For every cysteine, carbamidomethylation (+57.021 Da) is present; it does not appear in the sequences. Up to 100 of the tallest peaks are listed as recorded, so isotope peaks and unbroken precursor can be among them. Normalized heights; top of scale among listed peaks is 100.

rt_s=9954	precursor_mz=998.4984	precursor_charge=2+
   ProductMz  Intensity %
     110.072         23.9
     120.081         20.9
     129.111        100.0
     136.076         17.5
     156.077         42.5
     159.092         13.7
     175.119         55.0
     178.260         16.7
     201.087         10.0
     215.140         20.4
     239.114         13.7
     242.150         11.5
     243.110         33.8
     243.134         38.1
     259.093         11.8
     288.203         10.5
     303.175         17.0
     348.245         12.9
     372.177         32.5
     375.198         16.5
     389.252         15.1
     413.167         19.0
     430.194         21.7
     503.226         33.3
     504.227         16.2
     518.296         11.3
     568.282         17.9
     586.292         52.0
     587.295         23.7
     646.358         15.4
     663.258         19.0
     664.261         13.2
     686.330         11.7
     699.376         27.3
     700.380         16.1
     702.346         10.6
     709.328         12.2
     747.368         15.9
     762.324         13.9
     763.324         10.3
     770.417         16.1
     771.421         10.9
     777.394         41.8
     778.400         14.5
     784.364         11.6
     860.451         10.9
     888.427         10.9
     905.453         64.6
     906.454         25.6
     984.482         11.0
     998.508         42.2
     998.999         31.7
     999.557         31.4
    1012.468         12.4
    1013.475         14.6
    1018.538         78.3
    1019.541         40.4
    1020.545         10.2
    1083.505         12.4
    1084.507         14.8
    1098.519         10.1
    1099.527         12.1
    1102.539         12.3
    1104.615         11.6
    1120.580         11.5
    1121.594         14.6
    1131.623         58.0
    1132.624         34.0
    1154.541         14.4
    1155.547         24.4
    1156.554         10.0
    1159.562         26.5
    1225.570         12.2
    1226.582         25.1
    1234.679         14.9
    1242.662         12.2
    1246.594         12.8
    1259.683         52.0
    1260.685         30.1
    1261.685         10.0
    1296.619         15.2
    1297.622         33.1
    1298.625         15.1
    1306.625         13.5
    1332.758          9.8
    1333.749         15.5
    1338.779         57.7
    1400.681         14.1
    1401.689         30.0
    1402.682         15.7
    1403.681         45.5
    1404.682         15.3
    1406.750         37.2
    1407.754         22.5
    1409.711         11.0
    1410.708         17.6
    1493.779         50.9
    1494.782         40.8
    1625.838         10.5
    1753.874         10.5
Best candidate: IEEMSFQLLQMQETIR - almost certain
Molecular formula: C86H142N22O28S2; Calculated mass: 1994.9805 Da; Mass error: +0.9 ppm; Matched intensity: 38%; Backbone bonds with an ion: 14 of 15; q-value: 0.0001; Species: Rhizobium etli
Fragment matches:
imm(F): 120.08
y1: 175.12
a2: 215.14
b2: 243.13
y2: 288.20
b3: 372.18
y3: 389.25
y4: 518.30
y5: 646.36
y6: 777.39
y6 isotope: 778.40
y7-NH3: 888.43
y7: 905.45
y7 isotope: 906.45
y8: 1018.54
y8 isotope: 1019.54
y8 2nd isotope: 1020.55
y9: 1131.62
y9 isotope: 1132.62
y10-NH3: 1242.66
y10: 1259.68
y10 isotope: 1260.69
y10 2nd isotope: 1261.69
y11: 1406.75
y11 isotope: 1407.75
y12: 1493.78
y12 isotope: 1494.78
y14: 1753.87

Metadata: The sample analysed here came from Rhizobium etli CFN 42. Sample conditions: strain: CFN42; material: free-living cells; setting: free-living culture; time: 6 h growth; medium: minimal medium with ammonium chloride and succinate. Enzyme used for proteolysis: trypsin. MS2 spectra: HCD, acquired on LTQ.